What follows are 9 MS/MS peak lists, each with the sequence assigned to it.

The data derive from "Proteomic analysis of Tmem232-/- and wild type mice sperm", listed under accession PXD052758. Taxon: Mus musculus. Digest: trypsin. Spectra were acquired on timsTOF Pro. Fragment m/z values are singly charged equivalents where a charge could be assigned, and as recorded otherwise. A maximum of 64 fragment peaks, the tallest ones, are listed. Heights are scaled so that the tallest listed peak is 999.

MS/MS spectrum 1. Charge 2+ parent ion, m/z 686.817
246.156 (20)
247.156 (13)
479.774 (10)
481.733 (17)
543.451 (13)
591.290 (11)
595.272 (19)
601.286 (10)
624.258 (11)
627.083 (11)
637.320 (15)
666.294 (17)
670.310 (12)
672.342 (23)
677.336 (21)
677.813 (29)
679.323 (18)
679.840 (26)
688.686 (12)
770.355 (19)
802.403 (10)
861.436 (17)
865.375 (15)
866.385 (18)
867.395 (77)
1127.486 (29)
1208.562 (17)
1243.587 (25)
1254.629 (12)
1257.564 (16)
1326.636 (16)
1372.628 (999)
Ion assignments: 246.156 -> y2 +AR | 770.355 -> y6 | 867.395 -> y7 +P | 1243.587 -> y10 +GYR | 865.375 -> b7 | 1127.486 -> b9 +FD | 677.813 -> precursor-H2O 2+ | 1372.628 -> precursor
Call: EGYRPFDFDAR [90%]
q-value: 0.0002
Organism: Mus musculus
Precursor neutral mass: 1371.619 Da
Order not shown by the fragments: G2-R4, F6-D7, F8-D9, A10-R11

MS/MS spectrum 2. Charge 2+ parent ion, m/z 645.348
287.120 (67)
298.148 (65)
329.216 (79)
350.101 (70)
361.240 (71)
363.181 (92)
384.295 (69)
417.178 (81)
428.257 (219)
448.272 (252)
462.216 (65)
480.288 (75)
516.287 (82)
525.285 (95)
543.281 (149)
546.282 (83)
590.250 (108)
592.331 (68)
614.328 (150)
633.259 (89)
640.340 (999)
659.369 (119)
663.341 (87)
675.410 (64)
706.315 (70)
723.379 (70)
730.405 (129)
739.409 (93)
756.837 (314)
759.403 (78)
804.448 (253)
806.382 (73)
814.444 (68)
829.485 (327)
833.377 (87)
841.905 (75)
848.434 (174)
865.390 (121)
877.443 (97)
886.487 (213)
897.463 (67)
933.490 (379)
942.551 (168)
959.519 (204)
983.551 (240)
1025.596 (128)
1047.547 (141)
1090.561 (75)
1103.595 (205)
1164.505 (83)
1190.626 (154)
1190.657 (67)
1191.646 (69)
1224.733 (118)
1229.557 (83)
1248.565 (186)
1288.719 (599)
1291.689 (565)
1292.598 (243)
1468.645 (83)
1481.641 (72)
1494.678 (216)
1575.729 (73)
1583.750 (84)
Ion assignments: 361.240 -> y3 +TLK | 448.272 -> y4 +S | 675.410 -> y6 +QV | 804.448 -> y7 +E | 933.490 -> y8 +E | 1103.595 -> y10 +GL | 1190.626 -> y11 +S
Call: VSGLEEQVSTLK [90%]
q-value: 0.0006
Organism: Mus musculus
Precursor neutral mass: 1288.681 Da
Order not shown by the fragments: G3-L4, Q7-V8, T10-K12

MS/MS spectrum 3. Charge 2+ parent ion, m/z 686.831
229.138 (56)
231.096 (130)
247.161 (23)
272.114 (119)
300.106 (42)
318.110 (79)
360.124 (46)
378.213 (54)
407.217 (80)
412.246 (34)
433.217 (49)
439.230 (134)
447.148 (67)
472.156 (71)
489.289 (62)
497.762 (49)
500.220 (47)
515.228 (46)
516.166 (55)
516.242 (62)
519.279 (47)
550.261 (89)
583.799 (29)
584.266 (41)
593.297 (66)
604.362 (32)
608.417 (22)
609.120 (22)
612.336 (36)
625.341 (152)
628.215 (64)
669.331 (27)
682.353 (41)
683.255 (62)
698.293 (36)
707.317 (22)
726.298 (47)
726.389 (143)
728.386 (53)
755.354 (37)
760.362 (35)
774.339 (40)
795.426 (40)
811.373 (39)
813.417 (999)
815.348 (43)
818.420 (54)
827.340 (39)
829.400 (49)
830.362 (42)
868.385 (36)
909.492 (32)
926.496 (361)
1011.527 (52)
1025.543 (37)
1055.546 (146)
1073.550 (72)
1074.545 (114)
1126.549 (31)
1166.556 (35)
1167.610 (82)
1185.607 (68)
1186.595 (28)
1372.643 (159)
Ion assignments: 625.341 -> y5 | 726.389 -> y6 +T | 813.417 -> y7 +S | 407.217 -> y7 2+ | 926.496 -> y8 +L | 1055.546 -> y9 +E | 318.110 -> b3 +GME | 447.148 -> b4 +E | 795.426 -> y7-H2O | 909.492 -> y8-NH3 | 519.279 -> y9-H2O 2+ | 583.799 -> y10-H2O 2+ | 300.106 -> b3-H2O | 1372.643 -> precursor | 439.230 -> int(LSTH)
Call: GMEELSTHLEAR [90%]
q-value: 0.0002
Organism: Mus musculus
Precursor neutral mass: 1371.647 Da
Order not shown by the fragments: G1-E3, H8-R12

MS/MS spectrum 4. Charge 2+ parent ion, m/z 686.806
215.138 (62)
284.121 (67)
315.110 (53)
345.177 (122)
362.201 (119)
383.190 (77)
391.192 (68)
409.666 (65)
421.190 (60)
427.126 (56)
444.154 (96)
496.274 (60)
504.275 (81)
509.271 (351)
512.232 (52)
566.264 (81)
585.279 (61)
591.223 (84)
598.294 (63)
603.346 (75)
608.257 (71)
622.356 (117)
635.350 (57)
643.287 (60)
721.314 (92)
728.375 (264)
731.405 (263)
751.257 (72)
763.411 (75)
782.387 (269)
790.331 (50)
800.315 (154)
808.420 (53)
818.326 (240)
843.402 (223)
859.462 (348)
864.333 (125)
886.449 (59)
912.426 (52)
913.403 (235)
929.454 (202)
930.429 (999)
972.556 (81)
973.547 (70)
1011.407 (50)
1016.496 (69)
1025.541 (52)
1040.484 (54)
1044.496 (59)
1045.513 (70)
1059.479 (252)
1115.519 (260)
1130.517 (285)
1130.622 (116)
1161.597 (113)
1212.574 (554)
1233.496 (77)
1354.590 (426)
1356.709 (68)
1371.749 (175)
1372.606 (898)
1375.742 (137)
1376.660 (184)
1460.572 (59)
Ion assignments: 362.201 -> y3 +QSK | 509.271 -> y4 +F | 622.356 -> y5 +L | 782.387 -> y6 +C[+57.0215] | 929.454 -> y7 +F | 1115.519 -> y9 +GE | 1212.574 -> y10 +P | 315.110 -> b3 +C[+57.0215]PG | 444.154 -> b4 +E | 591.223 -> b5 +F | 751.257 -> b6 +C[+57.0215] | 864.333 -> b7 +L | 1011.407 -> b8 +F | 345.177 -> y3-NH3 | 912.426 -> y7-NH3 | 1040.484 -> y8-H2O | 1372.606 -> precursor | 284.121 -> int(PGE) | 421.190 -> int(FC[+57.0215]L)
Call: C[+57.0215]PGEFC[+57.0215]LFQSK [99%]
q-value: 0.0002
Organism: Mus musculus
Precursor neutral mass: 1371.597 Da
Order not shown by the fragments: Q9-K11

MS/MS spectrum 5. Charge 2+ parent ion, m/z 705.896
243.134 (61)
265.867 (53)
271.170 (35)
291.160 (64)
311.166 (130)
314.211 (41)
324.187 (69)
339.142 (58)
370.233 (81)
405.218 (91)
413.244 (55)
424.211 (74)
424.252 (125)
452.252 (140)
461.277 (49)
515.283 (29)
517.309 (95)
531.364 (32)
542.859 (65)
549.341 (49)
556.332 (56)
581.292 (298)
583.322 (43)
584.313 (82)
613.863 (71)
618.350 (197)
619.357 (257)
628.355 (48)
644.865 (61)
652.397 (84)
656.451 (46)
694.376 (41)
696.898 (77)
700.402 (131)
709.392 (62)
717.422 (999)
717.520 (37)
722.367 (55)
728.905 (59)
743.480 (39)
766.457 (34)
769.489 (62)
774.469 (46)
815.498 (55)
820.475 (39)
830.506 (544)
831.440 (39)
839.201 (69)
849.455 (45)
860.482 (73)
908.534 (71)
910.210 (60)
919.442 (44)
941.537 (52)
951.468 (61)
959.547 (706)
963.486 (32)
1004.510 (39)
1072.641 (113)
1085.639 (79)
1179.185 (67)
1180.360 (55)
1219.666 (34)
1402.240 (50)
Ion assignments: 517.309 -> y4 | 618.350 -> y5 +T | 717.422 -> y6 +V | 830.506 -> y7 +I | 959.547 -> y8 +E | 1072.641 -> y9 +L | 452.252 -> b4 | 581.292 -> b5 +E | 694.376 -> b6 +I | 700.402 -> y6-NH3 | 941.537 -> y8-H2O | 1219.666 -> b11-NH3 | 311.166 -> a3 | 424.252 -> a4 | 696.898 -> precursor-H2O 2+ | 243.134 -> int(LE)
Call: [-17.0265]-QNLLEIVTLQTR [99%]
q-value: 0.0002
Organism: Mus musculus
Precursor neutral mass: 1409.777 Da
Order not shown by the fragments: Q1-L3, L9-R12

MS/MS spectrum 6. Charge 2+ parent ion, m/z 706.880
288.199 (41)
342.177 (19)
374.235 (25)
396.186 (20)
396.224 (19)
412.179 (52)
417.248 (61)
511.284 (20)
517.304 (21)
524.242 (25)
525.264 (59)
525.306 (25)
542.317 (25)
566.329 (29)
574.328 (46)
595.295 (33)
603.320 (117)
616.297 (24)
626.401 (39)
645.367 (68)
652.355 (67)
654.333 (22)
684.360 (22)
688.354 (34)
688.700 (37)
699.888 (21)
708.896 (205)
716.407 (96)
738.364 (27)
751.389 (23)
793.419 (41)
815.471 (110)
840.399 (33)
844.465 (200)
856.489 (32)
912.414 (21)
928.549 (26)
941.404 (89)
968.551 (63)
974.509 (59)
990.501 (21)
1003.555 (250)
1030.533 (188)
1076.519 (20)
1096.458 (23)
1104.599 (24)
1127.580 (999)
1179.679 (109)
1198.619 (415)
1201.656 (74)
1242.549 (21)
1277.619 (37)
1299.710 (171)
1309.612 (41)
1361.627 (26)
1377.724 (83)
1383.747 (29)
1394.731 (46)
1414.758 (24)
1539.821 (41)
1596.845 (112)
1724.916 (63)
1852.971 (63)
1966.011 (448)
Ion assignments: 288.199 -> y2 +IR | 417.248 -> y3 +E | 603.320 -> y4 +W | 716.407 -> y5 +I | 844.465 -> y6 +Q | 1030.533 -> y8 +GE | 1127.580 -> y9 +P | 1198.619 -> y10 +A | 793.419 -> b8-NH3 | 412.179 -> int(PGEQ) | 525.264 -> int(PGEQI)
Call: TIAPGEQIWEIR [99%]
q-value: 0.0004
Organism: Mus musculus
Precursor neutral mass: 1411.745 Da
Order not shown by the fragments: T1-I2, G5-E6, I11-R12

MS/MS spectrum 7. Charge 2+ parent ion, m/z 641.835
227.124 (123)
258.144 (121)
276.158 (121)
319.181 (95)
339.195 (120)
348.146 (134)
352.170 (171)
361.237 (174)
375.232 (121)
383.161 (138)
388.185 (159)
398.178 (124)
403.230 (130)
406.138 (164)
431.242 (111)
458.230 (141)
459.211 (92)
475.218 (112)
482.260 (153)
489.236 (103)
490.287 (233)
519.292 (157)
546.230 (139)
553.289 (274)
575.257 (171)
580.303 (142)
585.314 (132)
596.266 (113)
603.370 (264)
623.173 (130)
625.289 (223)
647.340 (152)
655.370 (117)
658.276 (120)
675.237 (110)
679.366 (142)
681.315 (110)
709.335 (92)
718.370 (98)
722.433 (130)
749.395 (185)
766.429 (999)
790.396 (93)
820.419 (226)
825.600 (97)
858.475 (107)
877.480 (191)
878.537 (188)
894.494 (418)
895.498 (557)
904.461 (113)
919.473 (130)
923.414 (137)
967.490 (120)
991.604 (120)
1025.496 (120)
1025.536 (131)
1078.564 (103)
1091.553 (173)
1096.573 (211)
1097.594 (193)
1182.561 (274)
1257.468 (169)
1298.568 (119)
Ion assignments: 490.287 -> y4 | 603.370 -> y5 +L | 766.429 -> y6 +Y | 894.494 -> y7 +Q | 1025.536 -> y8 +M | 1096.573 -> y9 +A | 258.144 -> b3 +SVA | 1078.564 -> y9-H2O
Call: SVAMQYLELTK [99%]
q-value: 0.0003
Organism: Mus musculus
Precursor neutral mass: 1281.655 Da
Order not shown by the fragments: S1-V2, E8-K11

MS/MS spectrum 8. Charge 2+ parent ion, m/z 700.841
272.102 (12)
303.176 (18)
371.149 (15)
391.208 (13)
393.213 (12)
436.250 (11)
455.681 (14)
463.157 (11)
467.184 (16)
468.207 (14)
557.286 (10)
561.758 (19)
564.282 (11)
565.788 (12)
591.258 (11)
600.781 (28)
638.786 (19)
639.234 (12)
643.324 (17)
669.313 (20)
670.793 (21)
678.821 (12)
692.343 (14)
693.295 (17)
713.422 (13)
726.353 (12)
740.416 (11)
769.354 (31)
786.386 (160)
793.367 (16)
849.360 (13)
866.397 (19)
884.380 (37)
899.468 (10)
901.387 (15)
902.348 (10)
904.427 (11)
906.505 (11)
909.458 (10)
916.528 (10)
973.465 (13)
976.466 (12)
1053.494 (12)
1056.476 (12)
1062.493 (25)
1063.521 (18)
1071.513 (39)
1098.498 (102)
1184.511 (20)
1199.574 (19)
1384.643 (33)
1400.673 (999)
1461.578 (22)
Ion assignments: 303.176 -> y2 +QR | 786.386 -> y6 | 1071.513 -> y9 +LGD | 600.781 -> y10 2+ +E | 1098.498 -> b10 | 769.354 -> y6-NH3 | 884.380 -> y7-NH3 | 1053.494 -> y9-H2O | 1400.673 -> precursor
Call: TVELGDPDRDQR [90%]
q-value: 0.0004
Organism: Mus musculus
Precursor neutral mass: 1399.667 Da
Order not shown by the fragments: T1-V2, L4-D6, P7-D10, Q11-R12

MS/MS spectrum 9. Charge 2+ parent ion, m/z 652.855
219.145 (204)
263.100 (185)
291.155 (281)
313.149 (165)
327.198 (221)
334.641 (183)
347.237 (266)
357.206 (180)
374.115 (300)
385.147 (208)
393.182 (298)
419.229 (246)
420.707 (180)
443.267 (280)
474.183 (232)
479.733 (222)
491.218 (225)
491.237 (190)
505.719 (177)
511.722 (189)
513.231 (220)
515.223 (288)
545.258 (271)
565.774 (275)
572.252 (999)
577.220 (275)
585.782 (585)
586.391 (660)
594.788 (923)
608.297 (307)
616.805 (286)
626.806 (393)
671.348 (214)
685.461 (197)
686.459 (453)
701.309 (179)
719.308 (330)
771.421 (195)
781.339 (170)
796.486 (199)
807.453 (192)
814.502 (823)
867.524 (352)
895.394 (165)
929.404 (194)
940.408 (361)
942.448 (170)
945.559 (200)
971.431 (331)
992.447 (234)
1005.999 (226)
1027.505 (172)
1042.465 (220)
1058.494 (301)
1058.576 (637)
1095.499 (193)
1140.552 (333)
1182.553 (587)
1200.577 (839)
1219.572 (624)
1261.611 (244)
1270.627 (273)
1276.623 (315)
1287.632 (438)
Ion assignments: 586.391 -> y5 | 685.461 -> y6 +V | 814.502 -> y7 +E | 1058.576 -> y9 +DE | 491.218 -> b4 | 796.486 -> y7-H2O | 701.309 -> b6-H2O | 1027.505 -> b9-H2O | 219.145 -> a2
Call: VFDEEVVVQIK [90%]
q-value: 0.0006
Organism: Mus musculus
Precursor neutral mass: 1303.695 Da
Order not shown by the fragments: V1-F2, D3-E4, V7-K11